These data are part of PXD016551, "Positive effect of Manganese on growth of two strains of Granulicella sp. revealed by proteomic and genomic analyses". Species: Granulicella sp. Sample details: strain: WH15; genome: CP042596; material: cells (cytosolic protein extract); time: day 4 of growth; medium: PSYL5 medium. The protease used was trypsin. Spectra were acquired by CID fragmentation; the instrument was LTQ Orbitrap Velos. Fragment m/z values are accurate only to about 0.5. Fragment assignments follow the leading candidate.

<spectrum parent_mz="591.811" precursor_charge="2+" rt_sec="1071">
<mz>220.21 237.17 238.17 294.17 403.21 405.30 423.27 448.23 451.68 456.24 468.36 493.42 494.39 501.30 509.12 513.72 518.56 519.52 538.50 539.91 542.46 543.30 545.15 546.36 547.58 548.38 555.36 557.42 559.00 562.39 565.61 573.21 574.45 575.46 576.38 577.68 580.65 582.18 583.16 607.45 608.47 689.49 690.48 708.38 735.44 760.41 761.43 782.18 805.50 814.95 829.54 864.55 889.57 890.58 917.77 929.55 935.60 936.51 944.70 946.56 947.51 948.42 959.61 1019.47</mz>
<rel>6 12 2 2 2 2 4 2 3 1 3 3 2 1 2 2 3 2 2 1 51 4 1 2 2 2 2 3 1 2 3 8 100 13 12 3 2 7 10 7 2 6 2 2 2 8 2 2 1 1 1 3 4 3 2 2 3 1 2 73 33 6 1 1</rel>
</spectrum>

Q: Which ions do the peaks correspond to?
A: y6 576.38, y7 +L 689.49, y8 +A 760.41, y9 +E 889.57, y10 +G 946.56, y11++ +H 542.46, b2 +VH 237.17, b4 +GE 423.27, b6 +AL 607.45, b9 +GAE 864.55, b10 +A 935.60, y10-NH3 929.55, b2-NH3 220.21, p-H2O++ 583.16, b6 isotope 608.47, y7 isotope 690.48, y8 isotope 761.43, b10 isotope 936.51, y10 isotope 947.51

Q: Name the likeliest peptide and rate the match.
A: VHGEALGAEATK - confident, 99%